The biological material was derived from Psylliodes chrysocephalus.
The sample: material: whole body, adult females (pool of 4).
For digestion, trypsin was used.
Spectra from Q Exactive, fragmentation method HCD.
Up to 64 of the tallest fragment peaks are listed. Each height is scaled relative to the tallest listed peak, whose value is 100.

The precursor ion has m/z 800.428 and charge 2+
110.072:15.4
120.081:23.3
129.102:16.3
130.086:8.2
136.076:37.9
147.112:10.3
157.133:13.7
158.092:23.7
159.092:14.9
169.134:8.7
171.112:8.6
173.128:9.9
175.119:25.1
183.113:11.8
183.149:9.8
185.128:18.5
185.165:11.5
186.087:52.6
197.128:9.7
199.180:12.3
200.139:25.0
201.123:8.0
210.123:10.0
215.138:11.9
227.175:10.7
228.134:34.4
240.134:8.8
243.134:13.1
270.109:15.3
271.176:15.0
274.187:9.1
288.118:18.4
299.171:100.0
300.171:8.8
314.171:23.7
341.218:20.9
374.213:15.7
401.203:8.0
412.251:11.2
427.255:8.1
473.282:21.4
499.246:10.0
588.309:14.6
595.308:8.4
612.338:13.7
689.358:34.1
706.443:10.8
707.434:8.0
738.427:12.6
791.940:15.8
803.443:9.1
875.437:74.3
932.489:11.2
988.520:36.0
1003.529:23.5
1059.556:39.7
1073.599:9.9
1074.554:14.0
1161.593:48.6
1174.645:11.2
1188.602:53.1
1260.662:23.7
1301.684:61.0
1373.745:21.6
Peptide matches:
#1 NAIIEALWTDVAQR	99%
Chemical formula: C71H114N20O22 | Monoisotopic mass: 1598.8417 Da | Bonds covered: 11 of 13 | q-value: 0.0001 | Protein: Ubiquinol-cytochrome c chaperone domain-containing protein (PSYICH_LOCUS11654, A0A9P0CX83) | Species: Psylliodes chrysocephalus | Measured neutral mass: 1598.841 Da | Residues whose order the peaks leave open: N1-A2, A12-Q13
Interpreted peaks:
110.072:15.4 unknown
120.081:23.3 unknown
129.102:16.3 unknown
130.086:8.2 unknown
136.076:37.9 unknown
147.112:10.3 unknown
157.133:13.7 AI-28 internal
158.092:23.7 a2
159.092:14.9 W immonium
169.134:8.7 unknown
171.112:8.6 VA internal
173.128:9.9 unknown
175.119:25.1 y1
183.113:11.8 unknown
183.149:9.8 unknown
185.128:18.5 AI internal
185.165:11.5 unknown
186.087:52.6 b2
197.128:9.7 unknown
199.180:12.3 II-28 internal
200.139:25.0 unknown
201.123:8.0 unknown
210.123:10.0 unknown
215.138:11.9 IE-28 internal
227.175:10.7 II internal
228.134:34.4 unknown
240.134:8.8 unknown
243.134:13.1 IE internal
270.109:15.3 unknown
271.176:15.0 a3
274.187:9.1 unknown
288.118:18.4 unknown
299.171:100.0 b3
300.171:8.8 LW internal
314.171:23.7 IEA internal
341.218:20.9 unknown
374.213:15.7 y3
401.203:8.0 unknown
412.251:11.2 b4
427.255:8.1 AIIE internal
473.282:21.4 y4
499.246:10.0 unknown
588.309:14.6 y5
595.308:8.4 b6-17
612.338:13.7 b6
689.358:34.1 y6
706.443:10.8 unknown
707.434:8.0 unknown
738.427:12.6 unknown
791.940:15.8 unknown
803.443:9.1 unknown
875.437:74.3 y7
932.489:11.2 unknown
988.520:36.0 y8
1003.529:23.5 unknown
1059.556:39.7 y9
1073.599:9.9 unknown
1074.554:14.0 unknown
1161.593:48.6 unknown
1174.645:11.2 unknown
1188.602:53.1 y10
1260.662:23.7 unknown
1301.684:61.0 y11
1373.745:21.6 unknown
Another precursor seems to contribute: QVLVSAAEAAEMILR [z=2] - b2 228.134, b3 341.218, y7 803.443, y8 932.489, y9 1003.529, y10 1074.554, y11 1161.593, y12 1260.662, y13 1373.745